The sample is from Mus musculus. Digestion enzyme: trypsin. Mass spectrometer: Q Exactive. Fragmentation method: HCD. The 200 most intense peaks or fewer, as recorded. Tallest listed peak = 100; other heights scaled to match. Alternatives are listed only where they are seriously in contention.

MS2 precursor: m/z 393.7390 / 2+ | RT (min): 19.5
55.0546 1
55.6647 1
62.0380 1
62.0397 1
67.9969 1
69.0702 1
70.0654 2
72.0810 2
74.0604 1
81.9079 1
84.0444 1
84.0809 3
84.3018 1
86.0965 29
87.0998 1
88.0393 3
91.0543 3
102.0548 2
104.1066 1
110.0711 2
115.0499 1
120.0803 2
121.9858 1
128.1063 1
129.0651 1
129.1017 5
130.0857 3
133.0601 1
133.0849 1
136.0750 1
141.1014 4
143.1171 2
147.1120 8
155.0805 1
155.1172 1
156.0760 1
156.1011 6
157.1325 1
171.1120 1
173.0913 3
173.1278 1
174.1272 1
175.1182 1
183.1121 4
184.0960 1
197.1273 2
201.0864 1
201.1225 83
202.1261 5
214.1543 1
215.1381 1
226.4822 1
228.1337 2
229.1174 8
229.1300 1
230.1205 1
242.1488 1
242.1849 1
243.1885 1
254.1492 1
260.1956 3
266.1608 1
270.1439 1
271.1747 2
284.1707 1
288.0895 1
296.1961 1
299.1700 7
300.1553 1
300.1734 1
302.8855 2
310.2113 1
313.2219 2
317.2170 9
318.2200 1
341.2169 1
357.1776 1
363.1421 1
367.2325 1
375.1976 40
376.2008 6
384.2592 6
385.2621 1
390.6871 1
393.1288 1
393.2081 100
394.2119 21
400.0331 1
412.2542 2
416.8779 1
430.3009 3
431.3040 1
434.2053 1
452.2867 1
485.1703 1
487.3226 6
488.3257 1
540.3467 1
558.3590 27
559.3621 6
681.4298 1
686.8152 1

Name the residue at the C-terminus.
Lysine, written K.

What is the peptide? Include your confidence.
{"DIAGIGLK": "99%"}

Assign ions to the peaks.
147.1120 [y1] | 260.1956 [y2] | 317.2170 [y3] | 430.3009 [y4] | 487.3226 [y5] | 558.3590 [y6] | 229.1174 [b2] | 300.1553 [b3] | 357.1776 [b4] | 129.1017 [y1-H2O] | 130.0857 [y1-NH3] | 242.1849 [y2-H2O] | 88.0393 [a1] | 201.1225 [a2] | 129.0651 [int(AG)] | 143.1171 [int(GI-CO)] | 171.1120 [int(GI)] | 228.1337 [int(GIG)] | 242.1488 [int(IAG)] | 299.1700 [int(AGIG)] | 341.2169 [int(GIGL)] | 84.0809 [Imm-K-NH3] | 86.0965 [Imm-L/I] | 87.0998 [Imm-L/I isotope] | 202.1261 [a2 isotope] | 230.1205 [b2 isotope] | 300.1734 [int(AGIG) isotope] | 318.2200 [y3 isotope] | 431.3040 [y4 isotope] | 488.3257 [y5 isotope] | 559.3621 [y6 isotope]